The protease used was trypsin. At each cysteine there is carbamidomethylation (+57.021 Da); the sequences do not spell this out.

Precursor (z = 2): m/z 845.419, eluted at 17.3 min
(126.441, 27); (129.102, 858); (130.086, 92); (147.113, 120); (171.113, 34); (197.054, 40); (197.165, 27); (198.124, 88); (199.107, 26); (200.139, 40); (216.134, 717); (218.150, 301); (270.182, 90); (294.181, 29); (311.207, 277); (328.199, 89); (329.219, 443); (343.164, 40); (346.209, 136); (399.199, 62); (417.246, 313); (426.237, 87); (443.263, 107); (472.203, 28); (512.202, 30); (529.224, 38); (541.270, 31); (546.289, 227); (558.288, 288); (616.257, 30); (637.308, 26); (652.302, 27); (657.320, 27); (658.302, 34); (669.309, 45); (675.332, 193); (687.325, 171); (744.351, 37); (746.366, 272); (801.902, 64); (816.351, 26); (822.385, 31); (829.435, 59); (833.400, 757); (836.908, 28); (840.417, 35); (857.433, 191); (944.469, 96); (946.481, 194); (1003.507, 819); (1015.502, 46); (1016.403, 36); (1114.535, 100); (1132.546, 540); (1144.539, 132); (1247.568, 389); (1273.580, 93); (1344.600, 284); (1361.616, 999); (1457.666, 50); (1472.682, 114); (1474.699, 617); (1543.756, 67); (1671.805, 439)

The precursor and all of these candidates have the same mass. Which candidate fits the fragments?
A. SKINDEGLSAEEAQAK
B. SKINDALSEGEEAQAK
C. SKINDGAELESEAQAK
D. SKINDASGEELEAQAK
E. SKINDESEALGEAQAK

SKINDEGLSAEEAQAK, listed as A. Matched b and y ions: 27 for A, 21 for B, 18 for C, 18 for D and 20 for E.

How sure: near certain
Fragment ions:
y1-H2O+	129.102
y1-NH3+	130.086
y1+	147.113
int(GL)	171.113
b2-H2O+	198.124
b2-NH3+	199.107
y2-H2O+	200.139
b2+	216.134
y2+	218.150
b3-H2O+	311.207
y3-H2O+	328.199
b3+	329.219
int(IND)	343.164
y3+	346.209
y4+	417.246
b4-NH3+	426.237
b4+	443.263
int(INDE)	472.203
y5+	546.289
b5+	558.288
y6-H2O+	657.320
y6-NH3+	658.302
y6+	675.332
b6+	687.325
b7+	744.351
y7+	746.366
y15++	801.902
y8+	833.400
precursor-NH3++	836.908
b8-NH3+	840.417
b8+	857.433
b9+	944.469
y9+	946.481
y10+	1003.507
b10+	1015.502
y11-H2O+	1114.535
y11+	1132.546
b11+	1144.539
y12+	1247.568
b12+	1273.580
y13-NH3+	1344.600
y13+	1361.616
y14-NH3+	1457.666
b14+	1472.682
y14+	1474.699